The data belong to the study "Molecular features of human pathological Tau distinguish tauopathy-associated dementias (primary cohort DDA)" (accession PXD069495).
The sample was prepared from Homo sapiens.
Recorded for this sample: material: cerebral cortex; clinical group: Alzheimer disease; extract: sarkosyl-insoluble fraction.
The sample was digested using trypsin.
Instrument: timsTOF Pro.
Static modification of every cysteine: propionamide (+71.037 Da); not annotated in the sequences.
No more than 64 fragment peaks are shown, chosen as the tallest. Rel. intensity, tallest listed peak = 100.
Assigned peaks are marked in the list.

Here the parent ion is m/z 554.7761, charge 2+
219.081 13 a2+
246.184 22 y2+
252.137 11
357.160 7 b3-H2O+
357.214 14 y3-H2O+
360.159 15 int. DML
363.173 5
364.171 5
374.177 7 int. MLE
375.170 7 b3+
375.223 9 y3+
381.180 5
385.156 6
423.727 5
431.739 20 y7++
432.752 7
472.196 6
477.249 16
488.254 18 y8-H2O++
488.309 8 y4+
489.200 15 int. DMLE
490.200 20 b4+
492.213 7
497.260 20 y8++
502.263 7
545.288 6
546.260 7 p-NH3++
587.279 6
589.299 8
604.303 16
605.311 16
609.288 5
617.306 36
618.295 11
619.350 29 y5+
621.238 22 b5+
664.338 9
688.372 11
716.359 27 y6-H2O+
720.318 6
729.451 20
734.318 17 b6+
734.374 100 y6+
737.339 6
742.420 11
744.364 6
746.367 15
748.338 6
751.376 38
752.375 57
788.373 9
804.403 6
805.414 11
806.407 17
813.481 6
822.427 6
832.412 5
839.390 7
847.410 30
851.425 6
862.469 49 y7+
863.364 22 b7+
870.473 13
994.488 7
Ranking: {"DMKDMLEVK": "99%"}
PTMs: none | Elemental formula: C46H81N11O16S2 | Bond coverage: 7 of 8 | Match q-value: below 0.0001 | Observed mass: 1107.538 Da | Order not shown by the fragments: V8-K9